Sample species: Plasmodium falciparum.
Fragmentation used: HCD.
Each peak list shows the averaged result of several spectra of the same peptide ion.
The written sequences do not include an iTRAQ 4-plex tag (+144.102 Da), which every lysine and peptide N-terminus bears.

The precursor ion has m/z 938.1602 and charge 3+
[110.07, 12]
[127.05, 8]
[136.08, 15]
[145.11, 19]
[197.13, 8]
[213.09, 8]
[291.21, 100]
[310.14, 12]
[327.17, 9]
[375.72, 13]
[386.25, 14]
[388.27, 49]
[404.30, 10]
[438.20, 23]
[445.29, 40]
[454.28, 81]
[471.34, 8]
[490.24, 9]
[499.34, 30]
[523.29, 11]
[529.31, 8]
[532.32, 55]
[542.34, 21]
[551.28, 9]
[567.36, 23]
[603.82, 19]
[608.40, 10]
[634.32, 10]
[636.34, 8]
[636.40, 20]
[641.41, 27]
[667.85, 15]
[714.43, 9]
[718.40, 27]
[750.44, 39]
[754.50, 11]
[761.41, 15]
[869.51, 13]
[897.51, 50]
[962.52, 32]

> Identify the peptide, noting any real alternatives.
QLLHNFPPDQLTSSGAPFWSGPK - 0.99

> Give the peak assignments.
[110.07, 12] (Imm-H)
[127.05, 8] (?)
[136.08, 15] (?)
[145.11, 19] (tag ion)
[197.13, 8] (?)
[213.09, 8] (int. PD)
[291.21, 100] (y1)
[310.14, 12] (int. PPD)
[327.17, 9] (?)
[375.72, 13] (b5++)
[386.25, 14] (b2)
[388.27, 49] (y2)
[404.30, 10] (?)
[438.20, 23] (int. PPDQ)
[445.29, 40] (y3)
[454.28, 81] (?)
[471.34, 8] (a3)
[490.24, 9] (?)
[499.34, 30] (b3)
[523.29, 11] (?)
[529.31, 8] (?)
[532.32, 55] (y4)
[542.34, 21] (?)
[551.28, 9] (int. PPDQL)
[567.36, 23] (?)
[603.82, 19] (b9++)
[608.40, 10] (a4)
[634.32, 10] (?)
[636.34, 8] (?)
[636.40, 20] (b4)
[641.41, 27] (?)
[667.85, 15] (b10++)
[714.43, 9] (?)
[718.40, 27] (y5)
[750.44, 39] (b5)
[754.50, 11] (?)
[761.41, 15] (?)
[869.51, 13] (a6)
[897.51, 50] (b6)
[962.52, 32] (y7)